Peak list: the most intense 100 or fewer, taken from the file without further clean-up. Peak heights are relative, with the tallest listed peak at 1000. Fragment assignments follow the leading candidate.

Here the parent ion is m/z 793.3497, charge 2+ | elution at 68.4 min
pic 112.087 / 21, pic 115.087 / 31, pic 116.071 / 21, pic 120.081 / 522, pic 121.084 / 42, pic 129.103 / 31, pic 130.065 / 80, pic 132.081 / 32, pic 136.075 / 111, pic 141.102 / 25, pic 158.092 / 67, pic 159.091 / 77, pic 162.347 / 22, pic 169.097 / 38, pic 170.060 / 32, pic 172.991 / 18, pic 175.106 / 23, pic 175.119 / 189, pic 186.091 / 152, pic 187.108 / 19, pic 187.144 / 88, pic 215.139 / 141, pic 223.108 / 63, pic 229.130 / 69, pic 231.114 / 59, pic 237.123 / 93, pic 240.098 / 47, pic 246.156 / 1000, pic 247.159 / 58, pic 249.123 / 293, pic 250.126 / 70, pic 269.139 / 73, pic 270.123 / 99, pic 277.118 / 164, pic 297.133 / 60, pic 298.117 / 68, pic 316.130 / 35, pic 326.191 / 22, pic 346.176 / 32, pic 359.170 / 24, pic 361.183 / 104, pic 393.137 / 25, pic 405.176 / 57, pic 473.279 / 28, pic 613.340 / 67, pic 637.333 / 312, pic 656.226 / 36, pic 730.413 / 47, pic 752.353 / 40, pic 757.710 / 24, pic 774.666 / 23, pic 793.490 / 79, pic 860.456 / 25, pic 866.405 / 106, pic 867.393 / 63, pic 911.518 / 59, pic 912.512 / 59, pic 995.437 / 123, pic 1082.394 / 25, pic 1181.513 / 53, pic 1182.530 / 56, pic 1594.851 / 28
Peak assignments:
* 112.087 = R-NH3 immonium
* 120.081 = F immonium
* 121.084 = F immonium+i
* 136.075 = Y immonium
* 158.092 = y_1-NH3
* 159.091 = W immonium
* 175.119 = y_1
* 229.130 = y_2-NH3
* 246.156 = y_2
* 247.159 = y_2+i
* 249.123 = a_2
* 250.126 = a_2+i
* 277.118 = b_2
* 298.117 = internal WE-H2O
* 316.130 = internal WE
* 361.183 = y_3
* 405.176 = b_3
* 637.333 = y_5
* 752.353 = y_6
* 866.405 = y_7
* 995.437 = y_8
* 1181.513 = y_9
Candidate: FEQWENDYIDAR
Estimated probability: 0.99
Alternative assignments: none
Modified residues: none
Chemical formula: C71H96N18O24
Precursor error: +0.2 ppm
Cleavages seen: 9 of 11
Stretches of unproven order: F1-E2, Y8-I9

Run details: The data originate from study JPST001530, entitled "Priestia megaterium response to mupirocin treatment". The specimen is from Priestia megaterium NBRC 15308 = ATCC 14581. The enzyme used for digestion was trypsin. The mass spectrometer was Q Exactive.